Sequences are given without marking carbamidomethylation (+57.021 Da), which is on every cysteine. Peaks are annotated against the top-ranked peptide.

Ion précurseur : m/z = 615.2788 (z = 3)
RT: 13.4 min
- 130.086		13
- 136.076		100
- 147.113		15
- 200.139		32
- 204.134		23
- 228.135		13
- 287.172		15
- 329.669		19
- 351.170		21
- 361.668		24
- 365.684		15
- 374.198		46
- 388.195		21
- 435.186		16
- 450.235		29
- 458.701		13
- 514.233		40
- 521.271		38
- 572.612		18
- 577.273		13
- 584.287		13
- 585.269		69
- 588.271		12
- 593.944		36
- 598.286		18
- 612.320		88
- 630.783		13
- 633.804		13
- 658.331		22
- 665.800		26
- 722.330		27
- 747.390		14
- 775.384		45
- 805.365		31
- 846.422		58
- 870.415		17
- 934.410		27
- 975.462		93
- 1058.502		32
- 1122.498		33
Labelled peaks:
- 147.113: y1 +K
- 204.134: y2 +G
- 351.170: y3 +M(ox)
- 514.233: y4 +Y
- 585.269: y5 +A
- 722.330: y6 +H
- 361.668: y6(2+)
- 435.186: y7(2+) +M(ox)
- 228.135: b2 +NI
- 612.320: b5 +RNN
- 775.384: b6 +Y
- 388.195: b6(2+)
- 846.422: b7 +A
- 975.462: b8 +E
- 1122.498: b9 +M(ox)
- 665.800: b11(2+) +HA
- 130.086: y1-NH3
- 287.172: y3-CH4SO
- 450.235: y4-CH4SO
- 521.271: y5-CH4SO
- 658.331: y6-CH4SO
- 329.669: y6-CH4SO(2+)
- 805.365: y7-CH4SO
- 934.410: y8-CH4SO
- 1058.502: b9-CH4SO
- 200.139: a2
- 747.390: a6
- 593.944: precursor-CH4SO(3+)
- 136.076: imm(Y)
Assignment: NIRNNYAEM(ox)HAYM(ox)GK
ID confidence: 0.99
PTMs: oxidation on M9 and oxidation on M13
Molecular formula: C77H118N24O25S2
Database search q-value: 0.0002
Protein match: Glutamate receptor ionotropic, NMDA 2B (Grin2b, Q01097)

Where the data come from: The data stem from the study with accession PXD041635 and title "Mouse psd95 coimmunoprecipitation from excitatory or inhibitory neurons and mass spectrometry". organism=Mus musculus. The study identifies PSD95-associated proteins in excitatory versus inhibitory neurons of mouse brain. A Cre-dependent PSD95-GFP knock-in was expressed in CaMKII-positive excitatory or vGAT-positive inhibitory neurons, and PSD95 complexes were pulled down with a GFP nanobody for proteomic analysis. Experimental condition: genotype: PSD95-GFP knock-in, Cre in CaMKII excitatory neurons; neuron type: excitatory; extract: GFP nanobody pull-down of PSD95 complexes. enzyme=trypsin. Instrument used: LTQ. Fragmentation used: HCD.